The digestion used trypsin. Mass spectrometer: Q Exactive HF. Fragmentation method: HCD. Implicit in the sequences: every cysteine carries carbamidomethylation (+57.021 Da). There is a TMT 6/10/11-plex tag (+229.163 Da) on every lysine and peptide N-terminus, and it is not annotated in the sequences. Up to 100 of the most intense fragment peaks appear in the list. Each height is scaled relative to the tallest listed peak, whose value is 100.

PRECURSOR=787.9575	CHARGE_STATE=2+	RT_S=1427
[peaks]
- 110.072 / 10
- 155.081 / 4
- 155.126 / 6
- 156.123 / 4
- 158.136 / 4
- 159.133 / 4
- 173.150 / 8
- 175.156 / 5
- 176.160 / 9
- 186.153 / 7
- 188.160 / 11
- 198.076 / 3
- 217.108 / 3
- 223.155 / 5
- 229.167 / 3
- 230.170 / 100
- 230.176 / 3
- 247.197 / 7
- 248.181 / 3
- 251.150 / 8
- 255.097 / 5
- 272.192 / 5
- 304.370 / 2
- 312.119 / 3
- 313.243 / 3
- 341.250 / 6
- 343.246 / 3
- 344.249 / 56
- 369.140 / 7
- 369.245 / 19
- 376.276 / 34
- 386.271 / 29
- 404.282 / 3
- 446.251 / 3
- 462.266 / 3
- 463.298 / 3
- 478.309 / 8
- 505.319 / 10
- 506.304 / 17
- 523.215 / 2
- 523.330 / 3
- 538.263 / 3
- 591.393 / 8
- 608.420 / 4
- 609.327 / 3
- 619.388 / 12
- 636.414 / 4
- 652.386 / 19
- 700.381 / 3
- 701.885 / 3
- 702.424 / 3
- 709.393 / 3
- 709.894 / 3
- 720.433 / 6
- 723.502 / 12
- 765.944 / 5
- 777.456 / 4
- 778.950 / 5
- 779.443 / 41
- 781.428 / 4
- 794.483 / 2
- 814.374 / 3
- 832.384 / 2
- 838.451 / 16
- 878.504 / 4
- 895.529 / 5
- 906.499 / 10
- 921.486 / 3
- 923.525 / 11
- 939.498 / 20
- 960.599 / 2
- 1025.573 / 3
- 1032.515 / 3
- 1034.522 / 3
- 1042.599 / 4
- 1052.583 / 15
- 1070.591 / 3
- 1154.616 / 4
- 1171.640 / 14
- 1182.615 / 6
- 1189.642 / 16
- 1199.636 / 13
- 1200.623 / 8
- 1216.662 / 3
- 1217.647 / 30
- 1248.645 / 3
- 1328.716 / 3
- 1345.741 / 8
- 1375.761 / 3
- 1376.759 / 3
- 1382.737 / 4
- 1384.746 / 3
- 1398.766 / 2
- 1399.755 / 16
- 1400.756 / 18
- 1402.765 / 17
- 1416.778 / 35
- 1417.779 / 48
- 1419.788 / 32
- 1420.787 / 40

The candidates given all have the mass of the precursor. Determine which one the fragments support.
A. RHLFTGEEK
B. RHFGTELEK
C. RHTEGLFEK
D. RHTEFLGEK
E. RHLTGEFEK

Selected: E, RHLTGEFEK.

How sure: high, 99%
Marked peaks: Imm-H 110.07, cleaved tag 230.17, y1 376.28, b1 386.27, b6^2 462.27, y2 505.32, b2-17 506.30, b2 523.33, a3 608.42, b3-17 619.39, b3 636.41, y3 652.39, b4-17 720.43, b5-17 777.46, parent-18^2 778.95, parent-17^2 779.44, y4 781.43, b5 794.48, y5 838.45, a6 895.53, b6-17 906.50, y6-18 921.49, b6 923.53, y6 939.50, a7 1042.60, y7 1052.58, b7 1070.59, y8-18 1171.64, b8-17 1182.62, y8 1189.64, b8 1199.64